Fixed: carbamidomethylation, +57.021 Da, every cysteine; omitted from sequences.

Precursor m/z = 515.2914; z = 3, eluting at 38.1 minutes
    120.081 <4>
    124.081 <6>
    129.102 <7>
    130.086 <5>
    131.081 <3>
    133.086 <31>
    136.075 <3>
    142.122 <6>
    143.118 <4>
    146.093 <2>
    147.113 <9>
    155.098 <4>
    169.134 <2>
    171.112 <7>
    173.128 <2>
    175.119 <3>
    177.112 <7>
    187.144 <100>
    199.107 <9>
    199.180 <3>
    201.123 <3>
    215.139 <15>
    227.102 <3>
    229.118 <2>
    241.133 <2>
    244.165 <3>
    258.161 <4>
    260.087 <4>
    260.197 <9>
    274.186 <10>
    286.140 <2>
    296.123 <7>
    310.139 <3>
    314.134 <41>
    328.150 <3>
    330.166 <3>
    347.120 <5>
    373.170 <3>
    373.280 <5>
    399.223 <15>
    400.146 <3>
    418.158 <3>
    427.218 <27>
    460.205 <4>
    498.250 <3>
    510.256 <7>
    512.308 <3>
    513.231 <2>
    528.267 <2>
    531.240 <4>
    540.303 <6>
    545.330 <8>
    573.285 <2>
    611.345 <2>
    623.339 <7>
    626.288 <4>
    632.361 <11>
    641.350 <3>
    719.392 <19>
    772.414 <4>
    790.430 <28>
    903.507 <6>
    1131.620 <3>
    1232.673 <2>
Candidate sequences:
  TIPTDLIASSGDIIK (very high)
PTMs: none
Molecular formula: C68H118N16O24
Share of listed intensity explained: 73%
Backbone bonds with an ion: 12 of 14
From protein: Dystroglycan 1 (DAG1, Q14118)
Measured neutral mass: 1542.852 Da
Matched peaks:
* 187.144 = y3 2+
* 314.134 = internal PTD
* 790.430 = y8
* 427.218 = internal IPTD
* 719.392 = y7
* 215.139 = b2
* 399.223 = internal GDII
* 632.361 = y6
* 147.113 = y1
* 199.107 = internal PT
* 260.197 = y2
* 545.330 = y5
* 296.123 = internal PTD-H2O
* 623.339 = b6-H2O
* 129.102 = y1-H2O
* 171.112 = internal PT-CO
* 510.256 = b5-H2O
* 903.507 = y9
* 540.303 = internal PTDLI
* 130.086 = y1-NH3
* 347.120 = internal SSGD
* 373.280 = y3
* 772.414 = y8-H2O
* 260.087 = internal SGD
* 641.350 = b6
* 201.123 = internal DL-CO
* 1131.620 = y11
* 330.166 = internal TDL
* 373.170 = internal SGDI
* 229.118 = internal DL
* 528.267 = b5
* 286.140 = internal GDI
* 1232.673 = y12

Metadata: Sampled organism(s): Homo sapiens. Sample conditions: material: urine; clinical group: healthy; extract: protein fraction (ultrafiltration retentate, digested); fraction: fraction 3-5; method: LC-MS/MS, Q Exactive. Dissociation method: HCD.